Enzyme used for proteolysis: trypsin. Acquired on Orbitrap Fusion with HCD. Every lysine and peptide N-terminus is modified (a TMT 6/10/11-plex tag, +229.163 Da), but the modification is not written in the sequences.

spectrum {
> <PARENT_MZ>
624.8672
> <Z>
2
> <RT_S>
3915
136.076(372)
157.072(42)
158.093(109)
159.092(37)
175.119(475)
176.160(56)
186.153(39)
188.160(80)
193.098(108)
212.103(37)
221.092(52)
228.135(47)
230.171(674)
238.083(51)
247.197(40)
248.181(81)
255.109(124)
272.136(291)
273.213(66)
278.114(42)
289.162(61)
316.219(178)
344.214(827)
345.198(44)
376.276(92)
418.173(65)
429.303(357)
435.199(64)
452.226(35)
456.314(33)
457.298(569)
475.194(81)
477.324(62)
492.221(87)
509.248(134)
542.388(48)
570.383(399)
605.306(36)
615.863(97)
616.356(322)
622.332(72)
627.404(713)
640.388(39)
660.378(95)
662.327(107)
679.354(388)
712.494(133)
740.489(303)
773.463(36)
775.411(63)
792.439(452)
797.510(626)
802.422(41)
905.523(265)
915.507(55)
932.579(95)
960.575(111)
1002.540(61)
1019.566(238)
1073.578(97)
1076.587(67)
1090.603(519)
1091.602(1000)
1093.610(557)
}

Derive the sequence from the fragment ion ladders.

Precursor: m/z 624.8672; charge: 2+; neutral mass: 1247.720 Da.

Here is the y series, read from the C-terminus and starting from water plus a proton (19.018):
y1 175.119: +156.101 = R
y2 289.162: +114.043 = N
y3 452.226: +163.064 = Y
y4 509.248: +57.022 = G
y5 622.332: +113.084 = L/I
y6 679.354: +57.022 = G
y7 792.439: +113.085 = L/I
y8 905.523: +113.084 = L/I
How far from the last y ion to MH+? 343.20 = N with the terminal +229.16

b series, reading in from the N-terminus, initial value a proton (1.007):
b1 344.214: +343.207 = N with the terminal +229.16
b2 457.298: +113.084 = L/I
b3 570.383: +113.085 = L/I
b4 627.404: +57.021 = G
b5 740.489: +113.085 = L/I
b6 797.510: +57.021 = G
b7 960.575: +163.065 = Y
Step from the final b ion to the whole peptide (MH+ - H2O): 270.14 = a gap (could be N + R, in either order)

matched_peptide = NILGLGYNR; calculated_mass = 1247.719 Da. The ladders do not distinguish L from I.

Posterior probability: 0.99
Marked peaks: 136.076 = immonium Y; 158.093 = y1-NH3; 175.119 = y1; 193.098 = internal GY-CO; 221.092 = internal GY; 228.135 = internal GLG; 230.171 = intact tag; 272.136 = y2-NH3; 278.114 = internal YN; 289.162 = y2; 316.219 = a1; 344.214 = b1; 429.303 = a2; 435.199 = y3-NH3; 452.226 = y3; 457.298 = b2; 492.221 = y4-NH3; 509.248 = y4; 542.388 = a3; 570.383 = b3; 605.306 = y5-NH3; 615.863 = p-H2O++; 616.356 = p-NH3++; 622.332 = y5; 627.404 = b4; 662.327 = y6-NH3; 679.354 = y6; 712.494 = a5; 740.489 = b5; 775.411 = y7-NH3; 792.439 = y7; 797.510 = b6; 905.523 = y8; 932.579 = a7; 960.575 = b7